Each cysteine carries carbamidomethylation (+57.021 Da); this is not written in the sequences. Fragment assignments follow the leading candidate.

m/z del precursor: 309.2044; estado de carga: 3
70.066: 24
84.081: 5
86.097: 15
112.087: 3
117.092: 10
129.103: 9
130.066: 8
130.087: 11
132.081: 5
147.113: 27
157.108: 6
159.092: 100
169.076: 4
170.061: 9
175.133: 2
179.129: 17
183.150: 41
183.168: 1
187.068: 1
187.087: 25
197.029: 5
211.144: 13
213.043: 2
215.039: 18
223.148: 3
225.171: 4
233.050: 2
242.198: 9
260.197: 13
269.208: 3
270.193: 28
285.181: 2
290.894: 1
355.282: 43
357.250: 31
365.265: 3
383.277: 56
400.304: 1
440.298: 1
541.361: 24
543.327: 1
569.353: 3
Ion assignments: imm. P at 70.066, imm. K-NH3 at 84.081, imm. L/I at 86.097, imm. R-NH3 at 112.087, y(1)-H2O at 129.103, y(1)-NH3 at 130.087, y(1) at 147.113, imm. W at 159.092, y(3)^2 at 179.129, int. PI-CO at 183.150, int. PI at 211.144, a(2) at 242.198, y(2) at 260.197, b(2) at 270.193, b(4)^2 at 285.181, a(3) at 355.282, y(3) at 357.250, b(3)-H2O at 365.265, b(3) at 383.277, a(4) at 541.361, y(4) at 543.327, b(4) at 569.353
Proposed sequence: RLLWPIK (high)
Formula: C46H76N12O8 | Intensity explained: 81% | Precursor neutral mass: 924.591 Da

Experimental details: The sample under study is from Verticillium dahliae JR2. Proteins were subjected to digestion with trypsin. The measurements were made on Q Exactive HF. Fragments with a clear isotope pattern were recalculated as singly charged ions.